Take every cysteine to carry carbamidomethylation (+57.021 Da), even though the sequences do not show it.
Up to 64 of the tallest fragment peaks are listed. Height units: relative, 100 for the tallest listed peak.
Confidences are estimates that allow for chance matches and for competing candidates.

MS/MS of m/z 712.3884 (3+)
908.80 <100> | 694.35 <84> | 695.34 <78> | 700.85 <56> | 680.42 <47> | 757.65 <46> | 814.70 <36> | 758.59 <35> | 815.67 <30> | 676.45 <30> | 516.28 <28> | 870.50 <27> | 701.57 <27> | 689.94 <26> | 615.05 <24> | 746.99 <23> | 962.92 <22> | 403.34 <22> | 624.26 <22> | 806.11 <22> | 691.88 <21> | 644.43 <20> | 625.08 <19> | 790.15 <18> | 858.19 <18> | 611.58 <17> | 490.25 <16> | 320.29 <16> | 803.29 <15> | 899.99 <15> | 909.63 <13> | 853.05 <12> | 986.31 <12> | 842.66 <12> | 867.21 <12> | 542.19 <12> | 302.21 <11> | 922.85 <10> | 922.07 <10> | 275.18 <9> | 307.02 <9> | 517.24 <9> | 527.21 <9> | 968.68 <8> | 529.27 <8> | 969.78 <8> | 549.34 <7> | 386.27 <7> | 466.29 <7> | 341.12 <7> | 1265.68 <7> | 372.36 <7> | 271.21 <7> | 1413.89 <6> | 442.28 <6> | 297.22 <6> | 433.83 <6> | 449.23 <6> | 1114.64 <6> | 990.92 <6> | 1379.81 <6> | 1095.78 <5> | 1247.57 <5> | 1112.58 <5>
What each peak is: [(275.18, "y2"), (403.34, "y3"), (516.28, "y4"), (644.43, "y5"), (757.65, "y6"), (870.50, "y7"), (549.34, "y9++"), (694.35, "y12++"), (814.70, "y14++"), (908.80, "y16++"), (320.29, "b2"), (1265.68, "b11"), (689.94, "b12++"), (867.21, "b15++"), (386.27, "y3-NH3"), (302.21, "b2-H2O"), (490.25, "b4-H2O"), (1247.57, "b11-H2O"), (624.26, "b11-H2O++"), (858.19, "b15-H2O++"), (922.07, "b16-H2O++"), (986.31, "b17-H2O++"), (517.24, "y4 isotope")]
Best match: [Formyl]-YQSTLQFAANLLLQIQQK
Reliability: 55%
Other candidates: YQS[Formyl]TLQFAANLLLQIQQK - 10%; YQST[Formyl]LQFAANLLLQIQQK - 10%
The fragments leave the site open.
Neutral mass: 2134.143 Da

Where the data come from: Sample origin: Arabidopsis thaliana. Protein digestion was performed with trypsin. The measurements were made on LTQ Orbitrap Velos. Fragment m/z values are accurate only to about 0.5.